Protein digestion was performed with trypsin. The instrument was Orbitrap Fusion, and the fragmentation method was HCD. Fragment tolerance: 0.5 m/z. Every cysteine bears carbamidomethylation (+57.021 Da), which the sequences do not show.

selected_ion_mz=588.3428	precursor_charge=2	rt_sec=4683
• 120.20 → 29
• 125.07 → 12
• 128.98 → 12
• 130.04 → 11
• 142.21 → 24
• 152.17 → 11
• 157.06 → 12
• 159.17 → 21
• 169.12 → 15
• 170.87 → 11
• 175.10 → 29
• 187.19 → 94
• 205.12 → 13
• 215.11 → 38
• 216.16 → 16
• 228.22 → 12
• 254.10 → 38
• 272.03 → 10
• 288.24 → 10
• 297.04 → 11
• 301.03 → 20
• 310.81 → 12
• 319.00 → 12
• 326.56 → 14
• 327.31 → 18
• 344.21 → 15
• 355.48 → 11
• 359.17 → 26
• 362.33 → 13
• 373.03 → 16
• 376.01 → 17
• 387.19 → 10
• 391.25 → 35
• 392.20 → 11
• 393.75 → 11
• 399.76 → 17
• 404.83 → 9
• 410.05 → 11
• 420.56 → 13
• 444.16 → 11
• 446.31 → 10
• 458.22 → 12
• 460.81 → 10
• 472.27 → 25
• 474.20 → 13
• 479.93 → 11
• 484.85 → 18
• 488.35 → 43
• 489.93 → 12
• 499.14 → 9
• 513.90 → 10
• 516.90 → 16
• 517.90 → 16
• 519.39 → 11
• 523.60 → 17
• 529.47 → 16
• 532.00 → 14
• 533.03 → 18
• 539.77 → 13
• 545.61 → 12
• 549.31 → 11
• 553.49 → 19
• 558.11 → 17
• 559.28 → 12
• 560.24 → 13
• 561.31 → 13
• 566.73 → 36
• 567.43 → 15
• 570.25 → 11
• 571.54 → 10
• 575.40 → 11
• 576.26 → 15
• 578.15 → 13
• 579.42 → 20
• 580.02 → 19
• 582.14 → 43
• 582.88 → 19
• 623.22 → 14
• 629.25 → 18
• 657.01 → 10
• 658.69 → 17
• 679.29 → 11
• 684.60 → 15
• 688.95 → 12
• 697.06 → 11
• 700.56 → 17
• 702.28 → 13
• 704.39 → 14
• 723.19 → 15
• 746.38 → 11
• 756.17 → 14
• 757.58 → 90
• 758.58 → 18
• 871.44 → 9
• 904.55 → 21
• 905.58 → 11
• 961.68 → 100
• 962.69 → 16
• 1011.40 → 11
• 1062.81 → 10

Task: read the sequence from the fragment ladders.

The precursor, m/z 588.3428 with charge state 2+, has neutral mass 1174.671 Da.

y fragments, read from the C-terminus, starting with one water and one proton (19.018):
y1 175.10: +156.08 = R
y2 288.24: +113.14 = L/I
y3 359.17: +70.93 = A
y4 488.35: +129.18 = E
y6 700.56: +212.21 = a gap that fits D + P, or L/I + V (order open)
y7 757.58: +57.02 = G
y8 904.55: +146.97 = F
y9 961.68: +57.13 = G
y10 1062.81: +101.13 = T
MH+ - last y ion: 112.87 = L/I

b-ion ladder, read starting at the N-terminus, from a single proton (1.007):
b2 215.11: +214.10 = a gap that fits D + V, or L/I + T (order open)
b3 272.03: +56.92 = G

These singly charged ions give only part of the sequence: LTGFG[gap 212.21]EALR. Mass does not tell L from I, so L stands for either.

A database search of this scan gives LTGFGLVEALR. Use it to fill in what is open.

212.21 Da is LV, whose residues add up to 212.152.
The whole peptide comes to 1174.671 Da, against 1174.671 measured.

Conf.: 0.99
Peaks accounted for:
- 175.10: y1
- 288.24: y2
- 359.17: y3
- 488.35: y4
- 700.56: y6
- 757.58: y7
- 904.55: y8
- 961.68: y9
- 1062.81: y10
- 215.11: b2
- 272.03: b3
- 254.10: b3-H2O
- 458.22: b5-H2O
- 187.19: a2
- 391.25: a4
- 579.42: prec-H2O(2+)
- 120.20: imm. F
- 758.58: y7 iso1
- 905.58: y8 iso1
- 962.69: y9 iso1